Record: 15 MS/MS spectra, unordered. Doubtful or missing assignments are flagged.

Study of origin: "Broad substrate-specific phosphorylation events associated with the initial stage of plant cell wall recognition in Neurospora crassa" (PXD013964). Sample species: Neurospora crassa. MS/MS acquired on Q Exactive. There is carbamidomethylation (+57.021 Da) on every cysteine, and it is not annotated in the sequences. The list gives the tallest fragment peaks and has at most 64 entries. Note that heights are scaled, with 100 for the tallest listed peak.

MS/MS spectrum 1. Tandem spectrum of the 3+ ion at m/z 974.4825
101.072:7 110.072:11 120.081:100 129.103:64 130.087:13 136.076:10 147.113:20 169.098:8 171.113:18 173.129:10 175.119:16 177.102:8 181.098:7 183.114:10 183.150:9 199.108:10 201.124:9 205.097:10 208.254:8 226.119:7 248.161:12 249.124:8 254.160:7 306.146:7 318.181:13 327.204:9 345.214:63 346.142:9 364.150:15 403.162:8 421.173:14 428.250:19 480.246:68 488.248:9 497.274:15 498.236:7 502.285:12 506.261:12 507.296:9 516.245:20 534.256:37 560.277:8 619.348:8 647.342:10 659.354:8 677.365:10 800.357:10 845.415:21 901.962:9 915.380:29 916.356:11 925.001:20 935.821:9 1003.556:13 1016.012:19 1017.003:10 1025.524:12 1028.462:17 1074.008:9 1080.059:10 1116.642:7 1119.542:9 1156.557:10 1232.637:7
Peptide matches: none found

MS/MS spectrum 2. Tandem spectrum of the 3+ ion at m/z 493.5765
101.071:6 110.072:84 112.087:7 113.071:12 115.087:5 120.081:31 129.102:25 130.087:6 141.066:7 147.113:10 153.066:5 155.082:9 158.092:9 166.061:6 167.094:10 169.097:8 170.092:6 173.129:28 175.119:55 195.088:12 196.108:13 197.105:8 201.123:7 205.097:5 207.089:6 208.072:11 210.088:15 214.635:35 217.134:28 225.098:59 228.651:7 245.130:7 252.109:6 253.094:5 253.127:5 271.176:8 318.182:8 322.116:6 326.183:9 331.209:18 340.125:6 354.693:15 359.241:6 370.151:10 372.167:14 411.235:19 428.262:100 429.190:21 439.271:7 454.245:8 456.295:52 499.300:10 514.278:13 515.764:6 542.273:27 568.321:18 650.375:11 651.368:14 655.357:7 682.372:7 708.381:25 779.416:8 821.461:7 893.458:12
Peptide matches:
1. SHFGLLGTS(ph)APGVR, 85%
2. SHFGLLGT(ph)SAPGVR, 10%
Chemical formula: C62H100N19O21P | Precursor error: -0.1 ppm | Order not shown by the fragments: S1-H2, G7-S9, G12-V13
Ion assignments for the first candidate:
110.072 H immonium
112.087 R-17 immonium
120.081 F immonium
155.082 int. PG
158.092 y1-17
169.097 int. AP
175.119 y1
197.105 a2
205.097 int. FG
207.089 b2-18
214.635 y4(2+)
225.098 b2
318.182 int. FGL
331.209 y3
372.167 b3
411.235 y4-17
428.262 y4
429.190 b4
499.300 y5
514.278 a5
542.273 b5
568.321 y6-98
655.357 b6

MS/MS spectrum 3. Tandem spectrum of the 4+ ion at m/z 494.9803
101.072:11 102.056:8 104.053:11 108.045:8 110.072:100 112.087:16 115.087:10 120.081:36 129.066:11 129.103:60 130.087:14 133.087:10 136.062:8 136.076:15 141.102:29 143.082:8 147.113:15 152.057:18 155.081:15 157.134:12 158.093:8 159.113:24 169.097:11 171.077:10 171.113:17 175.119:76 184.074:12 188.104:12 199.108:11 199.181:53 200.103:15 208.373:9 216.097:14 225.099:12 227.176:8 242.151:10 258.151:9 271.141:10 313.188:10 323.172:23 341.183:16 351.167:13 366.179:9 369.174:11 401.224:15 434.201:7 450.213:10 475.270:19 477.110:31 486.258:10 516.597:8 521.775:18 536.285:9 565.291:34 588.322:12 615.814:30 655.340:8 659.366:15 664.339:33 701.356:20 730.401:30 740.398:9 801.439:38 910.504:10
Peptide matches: unidentified

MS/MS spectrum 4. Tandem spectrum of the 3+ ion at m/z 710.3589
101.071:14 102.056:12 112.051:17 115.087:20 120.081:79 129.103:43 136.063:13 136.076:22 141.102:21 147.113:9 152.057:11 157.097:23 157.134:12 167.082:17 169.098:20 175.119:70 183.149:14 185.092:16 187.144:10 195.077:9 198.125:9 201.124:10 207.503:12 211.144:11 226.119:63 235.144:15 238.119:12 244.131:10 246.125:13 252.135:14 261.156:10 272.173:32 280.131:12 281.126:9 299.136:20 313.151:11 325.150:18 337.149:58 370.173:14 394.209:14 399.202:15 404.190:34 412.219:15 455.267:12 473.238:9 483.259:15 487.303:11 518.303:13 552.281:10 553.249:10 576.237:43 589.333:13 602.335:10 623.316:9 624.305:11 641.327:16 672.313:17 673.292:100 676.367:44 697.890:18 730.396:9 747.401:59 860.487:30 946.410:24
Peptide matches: none found

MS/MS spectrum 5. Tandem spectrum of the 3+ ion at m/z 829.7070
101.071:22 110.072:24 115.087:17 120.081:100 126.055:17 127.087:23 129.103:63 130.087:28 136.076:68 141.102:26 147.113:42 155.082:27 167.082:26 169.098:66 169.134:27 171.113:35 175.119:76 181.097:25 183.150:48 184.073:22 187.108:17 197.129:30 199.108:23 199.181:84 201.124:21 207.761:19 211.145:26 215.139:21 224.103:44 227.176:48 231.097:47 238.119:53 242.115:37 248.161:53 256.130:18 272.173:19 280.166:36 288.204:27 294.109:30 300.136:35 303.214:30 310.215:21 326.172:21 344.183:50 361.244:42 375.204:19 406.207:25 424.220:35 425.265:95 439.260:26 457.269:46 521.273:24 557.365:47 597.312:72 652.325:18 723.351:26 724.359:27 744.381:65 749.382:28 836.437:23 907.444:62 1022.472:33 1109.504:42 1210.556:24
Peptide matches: not identified

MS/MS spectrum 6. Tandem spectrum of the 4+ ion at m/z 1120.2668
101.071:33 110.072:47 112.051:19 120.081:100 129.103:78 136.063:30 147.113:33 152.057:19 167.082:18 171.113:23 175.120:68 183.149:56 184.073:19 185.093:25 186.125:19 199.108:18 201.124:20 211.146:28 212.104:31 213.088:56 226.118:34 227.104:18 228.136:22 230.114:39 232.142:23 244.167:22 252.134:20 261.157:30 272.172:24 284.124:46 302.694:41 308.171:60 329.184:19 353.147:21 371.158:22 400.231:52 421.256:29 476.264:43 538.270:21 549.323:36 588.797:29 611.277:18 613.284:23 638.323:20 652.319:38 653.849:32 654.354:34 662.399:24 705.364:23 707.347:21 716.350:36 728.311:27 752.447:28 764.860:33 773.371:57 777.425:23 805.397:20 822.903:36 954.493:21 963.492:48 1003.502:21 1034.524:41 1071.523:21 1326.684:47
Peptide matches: not identified

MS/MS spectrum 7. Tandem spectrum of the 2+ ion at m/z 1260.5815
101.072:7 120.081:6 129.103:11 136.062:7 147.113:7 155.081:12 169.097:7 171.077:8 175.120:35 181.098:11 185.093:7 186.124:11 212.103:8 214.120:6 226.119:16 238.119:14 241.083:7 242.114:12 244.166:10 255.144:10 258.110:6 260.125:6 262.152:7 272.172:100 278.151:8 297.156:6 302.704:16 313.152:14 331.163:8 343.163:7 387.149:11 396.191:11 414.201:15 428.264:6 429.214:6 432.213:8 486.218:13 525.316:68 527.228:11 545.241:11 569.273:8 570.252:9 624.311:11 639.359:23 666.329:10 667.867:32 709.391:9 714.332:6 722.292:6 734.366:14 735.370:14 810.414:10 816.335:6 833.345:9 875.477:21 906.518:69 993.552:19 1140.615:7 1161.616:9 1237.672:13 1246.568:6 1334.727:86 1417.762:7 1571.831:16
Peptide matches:
1. TSAATMSSNPGT(ph)PPFSPGLNPGVPR, 95%
Chemical formula: C105H167N30O38PS | Precursor error: -1.2 ppm | Order not shown by the fragments: T1-A3, M6-T12, P17-L19, G22-V23
Ion assignments:
120.081 F immonium
155.081 int. PG
171.077 b2-18
175.120 y1
185.093 int. SP
212.103 int. NP
242.114 b3-18
255.144 y2-17
260.125 b3
272.172 y2
313.152 b4-18
331.163 b4
414.201 b5-18
428.264 y4
429.214 int. PPFS
432.213 b5
525.316 y5
545.241 b6-18
639.359 y6
667.867 y13(2+)
709.391 y14-98(2+)
833.345 b9-18
906.518 y9
993.552 y10
1140.615 y11
1237.672 y12
1334.727 y13
1417.762 y14-98
1571.831 y16-98

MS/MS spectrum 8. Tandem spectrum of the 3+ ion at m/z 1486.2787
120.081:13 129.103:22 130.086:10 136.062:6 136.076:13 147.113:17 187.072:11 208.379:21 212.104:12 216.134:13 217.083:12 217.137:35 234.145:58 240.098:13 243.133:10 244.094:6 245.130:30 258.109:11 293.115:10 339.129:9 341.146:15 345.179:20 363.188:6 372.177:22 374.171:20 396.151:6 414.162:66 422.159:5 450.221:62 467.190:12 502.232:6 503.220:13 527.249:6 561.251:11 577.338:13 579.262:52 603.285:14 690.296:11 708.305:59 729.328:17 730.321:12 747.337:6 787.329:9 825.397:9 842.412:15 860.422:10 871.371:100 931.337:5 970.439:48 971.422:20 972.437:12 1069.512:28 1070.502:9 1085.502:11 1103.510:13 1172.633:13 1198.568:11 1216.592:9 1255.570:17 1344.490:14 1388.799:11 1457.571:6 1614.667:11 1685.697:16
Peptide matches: not identified

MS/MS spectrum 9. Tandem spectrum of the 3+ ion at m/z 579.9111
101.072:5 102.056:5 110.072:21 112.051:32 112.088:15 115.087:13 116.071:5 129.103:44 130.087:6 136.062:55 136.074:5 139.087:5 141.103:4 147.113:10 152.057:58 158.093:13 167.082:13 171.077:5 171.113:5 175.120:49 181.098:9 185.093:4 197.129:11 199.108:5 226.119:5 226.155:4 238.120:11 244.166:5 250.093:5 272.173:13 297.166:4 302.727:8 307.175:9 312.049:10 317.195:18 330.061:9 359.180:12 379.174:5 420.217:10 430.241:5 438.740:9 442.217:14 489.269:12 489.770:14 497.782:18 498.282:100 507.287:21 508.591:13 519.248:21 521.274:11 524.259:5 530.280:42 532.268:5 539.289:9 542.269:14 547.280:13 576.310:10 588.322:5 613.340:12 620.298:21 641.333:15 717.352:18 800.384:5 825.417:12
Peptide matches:
1. S(ph)ASRASVTT(ph)PTSDAAR, 35%
2. SASRAS(ph)VTT(ph)PTSDAAR, 30%
3. SAS(ph)RASVTT(ph)PTSDAAR, 15%
4. S(ph)ASRASVT(ph)TPTSDAAR, 5%
Ion assignments for the first candidate:
112.088 R-17 immonium
158.093 y1-17
175.120 y1
317.195 y3
359.180 y7(2+)
519.248 y5
542.269 b6-98
620.298 y6
641.333 b7-98
717.352 y7
800.384 y8-98

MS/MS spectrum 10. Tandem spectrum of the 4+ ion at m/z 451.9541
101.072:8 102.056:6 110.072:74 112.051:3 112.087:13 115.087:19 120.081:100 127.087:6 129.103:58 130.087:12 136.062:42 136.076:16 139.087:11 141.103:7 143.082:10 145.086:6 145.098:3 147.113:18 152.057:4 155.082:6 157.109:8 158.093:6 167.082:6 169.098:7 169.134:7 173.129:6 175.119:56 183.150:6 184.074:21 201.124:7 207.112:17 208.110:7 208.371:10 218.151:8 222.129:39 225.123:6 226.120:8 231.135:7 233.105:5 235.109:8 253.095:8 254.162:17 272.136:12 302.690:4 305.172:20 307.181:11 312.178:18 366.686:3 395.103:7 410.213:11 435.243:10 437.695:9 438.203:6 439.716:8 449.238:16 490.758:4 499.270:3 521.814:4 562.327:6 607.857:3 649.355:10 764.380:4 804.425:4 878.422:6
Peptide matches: no peptide assigned

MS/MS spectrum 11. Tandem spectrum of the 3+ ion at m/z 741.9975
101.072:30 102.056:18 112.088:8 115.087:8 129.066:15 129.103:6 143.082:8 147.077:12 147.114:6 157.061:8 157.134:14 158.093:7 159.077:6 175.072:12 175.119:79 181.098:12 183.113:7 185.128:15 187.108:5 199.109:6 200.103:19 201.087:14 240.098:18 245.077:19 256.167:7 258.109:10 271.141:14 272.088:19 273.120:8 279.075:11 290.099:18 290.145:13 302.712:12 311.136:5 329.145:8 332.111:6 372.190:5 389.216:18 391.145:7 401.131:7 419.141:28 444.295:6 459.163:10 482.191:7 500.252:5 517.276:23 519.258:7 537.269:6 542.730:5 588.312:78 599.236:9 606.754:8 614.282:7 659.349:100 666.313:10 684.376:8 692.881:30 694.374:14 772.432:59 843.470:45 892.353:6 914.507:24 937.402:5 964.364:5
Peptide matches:
1. SSDEPT(ph)PTSAEQAALAAQVDR, 60%
2. SSDEPTPTS(ph)AEQAALAAQVDR, 25%
3. SSDEPTPT(ph)SAEQAALAAQVDR, 10%
Ion assignments for the first candidate:
101.072 Q immonium
102.056 E immonium
112.088 R-17 immonium
115.087 int. AA-28
143.082 int. AA
147.077 a2
157.061 b2-18
157.134 int. AL-28
158.093 y1-17
159.077 int. SA
175.072 b2
175.119 y1
181.098 int. PT-18
185.128 int. AL
199.109 int. PT
200.103 int. QA
201.087 int. AE
240.098 int. EQ-18
245.077 int. DE
256.167 int. AAL
258.109 int. EQ
271.141 int. QAA
272.088 b3-18
273.120 y2-17
279.075 int. PT(ph)
290.099 b3
290.145 y2
311.136 int. AEQ-18
329.145 int. AEQ
332.111 int. SDE
372.190 y3-17
389.216 y3
391.145 a4
401.131 b4-18
419.141 b4
500.252 y4-17
517.276 y4
588.312 y5
599.236 b6-98
614.282 int. PTSAEQ
659.349 y6
772.432 y7
843.470 y8
914.507 y9

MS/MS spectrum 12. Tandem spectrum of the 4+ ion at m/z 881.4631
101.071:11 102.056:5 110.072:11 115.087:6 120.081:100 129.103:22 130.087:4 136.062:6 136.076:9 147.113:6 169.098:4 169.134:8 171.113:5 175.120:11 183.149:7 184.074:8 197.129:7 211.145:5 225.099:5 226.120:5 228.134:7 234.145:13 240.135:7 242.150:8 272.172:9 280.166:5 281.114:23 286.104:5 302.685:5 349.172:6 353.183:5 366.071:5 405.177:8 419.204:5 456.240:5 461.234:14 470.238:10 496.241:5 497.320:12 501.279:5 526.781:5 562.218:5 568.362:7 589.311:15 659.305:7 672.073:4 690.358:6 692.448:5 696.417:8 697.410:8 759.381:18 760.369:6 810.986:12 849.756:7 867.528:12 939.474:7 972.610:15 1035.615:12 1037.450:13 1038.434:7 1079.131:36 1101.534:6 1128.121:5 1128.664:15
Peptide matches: no peptide assigned

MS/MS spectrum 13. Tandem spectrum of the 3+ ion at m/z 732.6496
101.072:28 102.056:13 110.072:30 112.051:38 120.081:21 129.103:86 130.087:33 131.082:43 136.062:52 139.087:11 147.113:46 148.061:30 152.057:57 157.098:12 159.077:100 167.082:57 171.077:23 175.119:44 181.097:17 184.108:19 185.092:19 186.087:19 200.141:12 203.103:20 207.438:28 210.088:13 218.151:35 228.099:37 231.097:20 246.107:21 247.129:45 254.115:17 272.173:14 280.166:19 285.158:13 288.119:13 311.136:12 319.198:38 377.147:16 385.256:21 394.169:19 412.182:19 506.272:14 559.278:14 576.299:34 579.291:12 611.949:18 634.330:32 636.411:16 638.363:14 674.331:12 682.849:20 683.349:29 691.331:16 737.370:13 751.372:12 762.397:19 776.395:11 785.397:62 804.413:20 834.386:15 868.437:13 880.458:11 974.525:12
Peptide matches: unknown

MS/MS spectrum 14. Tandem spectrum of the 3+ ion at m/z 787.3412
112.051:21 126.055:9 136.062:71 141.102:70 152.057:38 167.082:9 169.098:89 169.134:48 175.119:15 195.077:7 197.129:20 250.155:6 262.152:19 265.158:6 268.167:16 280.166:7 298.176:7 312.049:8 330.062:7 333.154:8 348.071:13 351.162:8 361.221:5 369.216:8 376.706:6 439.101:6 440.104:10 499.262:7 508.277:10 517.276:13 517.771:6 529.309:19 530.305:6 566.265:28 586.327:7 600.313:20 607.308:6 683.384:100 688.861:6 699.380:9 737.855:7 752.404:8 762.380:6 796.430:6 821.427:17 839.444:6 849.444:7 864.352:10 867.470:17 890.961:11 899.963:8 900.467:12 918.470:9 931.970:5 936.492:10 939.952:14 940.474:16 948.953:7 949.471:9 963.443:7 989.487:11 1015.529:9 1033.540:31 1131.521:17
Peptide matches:
1. APVTATRTS(ph)PS(ph)PPSS(ph)PGPAVSR, 70%
2. APVTAT(ph)RTSPS(ph)PPSS(ph)PGPAVSR, 10%
3. APVTATRT(ph)SPS(ph)PPSS(ph)PGPAVSR, 10%
Ion assignments for the first candidate:
141.102 a2
169.098 b2
169.134 int. PV-28
175.119 y1
197.129 int. PV
250.155 b3-18
262.152 y2
265.158 y5(2+)
268.167 b3
280.166 int. PVT-18
298.176 int. PVT
361.221 y3
369.216 b4
376.706 y8-98(2+)
517.276 y11-98(2+)
517.771 y11-98(2+) M+1
529.309 y5
530.305 y5 M+1
566.265 y11(2+)
586.327 y6
683.384 y7
752.404 y8-98
839.444 y9-98
867.470 b9-98
936.492 y10-98
1033.540 y11-98
1131.521 y11

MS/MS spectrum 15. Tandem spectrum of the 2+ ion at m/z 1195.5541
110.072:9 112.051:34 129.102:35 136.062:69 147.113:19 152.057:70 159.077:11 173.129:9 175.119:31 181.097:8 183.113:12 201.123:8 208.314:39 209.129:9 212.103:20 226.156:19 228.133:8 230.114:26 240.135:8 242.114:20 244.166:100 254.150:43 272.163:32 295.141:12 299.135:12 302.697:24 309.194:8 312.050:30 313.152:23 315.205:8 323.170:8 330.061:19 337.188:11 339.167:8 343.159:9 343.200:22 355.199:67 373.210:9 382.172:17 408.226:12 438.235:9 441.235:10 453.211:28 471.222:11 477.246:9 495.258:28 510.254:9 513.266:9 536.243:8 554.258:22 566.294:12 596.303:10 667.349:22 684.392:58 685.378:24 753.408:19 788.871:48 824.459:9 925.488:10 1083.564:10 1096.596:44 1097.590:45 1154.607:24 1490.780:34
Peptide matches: no peptide assigned